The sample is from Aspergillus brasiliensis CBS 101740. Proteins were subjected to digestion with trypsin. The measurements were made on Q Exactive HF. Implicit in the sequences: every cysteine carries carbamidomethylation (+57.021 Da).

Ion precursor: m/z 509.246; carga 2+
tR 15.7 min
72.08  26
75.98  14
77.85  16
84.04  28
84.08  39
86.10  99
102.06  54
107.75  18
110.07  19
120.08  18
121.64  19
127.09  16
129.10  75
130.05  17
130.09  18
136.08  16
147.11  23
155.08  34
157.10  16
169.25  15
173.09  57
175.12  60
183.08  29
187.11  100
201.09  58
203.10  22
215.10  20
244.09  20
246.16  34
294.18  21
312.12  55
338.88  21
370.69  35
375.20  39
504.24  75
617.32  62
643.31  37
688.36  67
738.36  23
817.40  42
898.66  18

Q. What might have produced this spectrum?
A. EAEALEEAR
Estimated probability: 99%
Competing matches: none found

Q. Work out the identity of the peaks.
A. 175.12 -> y1, 246.16 -> y2, 375.20 -> y3, 504.24 -> y4, 617.32 -> y5, 688.36 -> y6, 817.40 -> y7, 201.09 -> b2, 183.08 -> b2-H2O, 312.12 -> b3-H2O, 102.06 -> a1, 173.09 -> a2, 84.04 -> immonium E-H2O, 86.10 -> immonium L/I

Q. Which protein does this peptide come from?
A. MIF4G domain-containing protein (ASPBRDRAFT_195873, A0A1L9UJ41), residues 775 to 783.